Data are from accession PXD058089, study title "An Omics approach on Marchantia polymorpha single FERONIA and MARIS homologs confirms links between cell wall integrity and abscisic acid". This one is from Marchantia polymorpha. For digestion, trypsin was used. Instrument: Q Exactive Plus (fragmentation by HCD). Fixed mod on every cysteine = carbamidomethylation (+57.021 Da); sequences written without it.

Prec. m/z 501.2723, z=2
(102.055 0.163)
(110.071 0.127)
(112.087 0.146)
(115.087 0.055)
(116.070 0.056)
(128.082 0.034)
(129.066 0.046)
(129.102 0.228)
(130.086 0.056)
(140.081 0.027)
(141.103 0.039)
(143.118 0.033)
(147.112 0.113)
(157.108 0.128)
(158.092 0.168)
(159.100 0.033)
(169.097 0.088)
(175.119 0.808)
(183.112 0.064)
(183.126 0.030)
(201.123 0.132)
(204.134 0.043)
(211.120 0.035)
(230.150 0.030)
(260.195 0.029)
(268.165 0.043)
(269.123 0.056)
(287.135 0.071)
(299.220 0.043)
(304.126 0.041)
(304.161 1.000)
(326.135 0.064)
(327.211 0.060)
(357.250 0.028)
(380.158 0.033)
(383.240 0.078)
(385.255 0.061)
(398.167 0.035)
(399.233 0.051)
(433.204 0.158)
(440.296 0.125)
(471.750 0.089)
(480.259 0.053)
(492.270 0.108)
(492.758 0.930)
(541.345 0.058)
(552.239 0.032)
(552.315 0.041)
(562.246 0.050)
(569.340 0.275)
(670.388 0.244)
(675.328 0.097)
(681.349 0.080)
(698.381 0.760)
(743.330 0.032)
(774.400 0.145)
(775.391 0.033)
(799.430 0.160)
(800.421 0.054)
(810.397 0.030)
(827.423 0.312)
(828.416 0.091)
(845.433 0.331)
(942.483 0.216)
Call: RAVLEEER (confident, 99%)
Precursor error: -0.1 ppm | Explained intensity: 73% | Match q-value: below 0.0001 | Species: Marchantia polymorpha | Residues the ladder does not order: none
Assignments:
m/z 304.161: y2
m/z 492.758: prec-NH3 2+
m/z 175.119: y1
m/z 698.381: b6
m/z 845.433: y7
m/z 827.423: b7
m/z 569.340: b5
m/z 670.388: a6
m/z 158.092: y1-NH3
m/z 102.055: Imm-E
m/z 799.430: a7
m/z 433.204: y3
m/z 112.087: Imm-R-NH3
m/z 774.400: y6
m/z 157.108: y1-H2O
m/z 440.296: b4
m/z 492.270: prec-H2O 2+
m/z 675.328: y5
m/z 681.349: b6-NH3
m/z 287.135: y2-NH3
m/z 327.211: b3
m/z 541.345: a5
m/z 562.246: y4
m/z 299.220: a3
m/z 552.315: b5-NH3
m/z 211.120: b2-NH3
m/z 810.397: b7-NH3